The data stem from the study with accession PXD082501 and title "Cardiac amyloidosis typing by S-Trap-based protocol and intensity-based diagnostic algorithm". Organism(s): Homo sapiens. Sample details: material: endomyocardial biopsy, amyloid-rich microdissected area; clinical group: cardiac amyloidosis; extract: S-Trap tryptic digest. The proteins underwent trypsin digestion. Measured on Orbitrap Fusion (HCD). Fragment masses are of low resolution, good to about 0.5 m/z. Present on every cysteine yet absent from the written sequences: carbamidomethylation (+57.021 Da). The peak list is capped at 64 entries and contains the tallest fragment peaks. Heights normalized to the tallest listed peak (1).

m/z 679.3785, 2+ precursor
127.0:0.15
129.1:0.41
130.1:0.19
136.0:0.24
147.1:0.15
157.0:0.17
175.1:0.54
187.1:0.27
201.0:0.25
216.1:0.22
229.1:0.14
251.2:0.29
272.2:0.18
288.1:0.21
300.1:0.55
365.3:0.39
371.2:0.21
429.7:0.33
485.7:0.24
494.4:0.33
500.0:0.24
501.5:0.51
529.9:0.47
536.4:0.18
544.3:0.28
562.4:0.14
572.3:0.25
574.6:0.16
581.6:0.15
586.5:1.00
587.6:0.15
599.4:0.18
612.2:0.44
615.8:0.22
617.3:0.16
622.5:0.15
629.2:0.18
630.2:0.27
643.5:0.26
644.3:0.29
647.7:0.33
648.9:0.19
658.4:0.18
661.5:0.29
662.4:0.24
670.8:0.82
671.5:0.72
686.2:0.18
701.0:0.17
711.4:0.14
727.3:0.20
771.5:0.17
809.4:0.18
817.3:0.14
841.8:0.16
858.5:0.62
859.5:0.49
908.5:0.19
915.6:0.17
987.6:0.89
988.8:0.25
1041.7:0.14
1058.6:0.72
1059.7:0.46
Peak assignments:
  175.1 y1
  288.1 y2
  544.3 y4
  643.5 y5
  771.5 y6
  858.5 y7
  429.7 y7++
  987.6 y8
  494.4 y8++
  1058.6 y9
  529.9 y9++
  586.5 y10++
  187.1 b2
  300.1 b3
  371.2 b4
  272.2 a3
  670.8 p-H2O++
  988.8 y8 iso1
  1059.7 y9 iso1
Peptide call: ADIAESQVNK(+14.02)LR
Confidence: 85%
Alternative assignments: -
Formula: C57H100N18O20
Mass error: +4.7 ppm
Intensity explained: 45%
Backbone bonds with an ion: 9 of 11
Observed mass: 1356.742 Da
Residues whose order the peaks leave open: A1-D2, N9-K10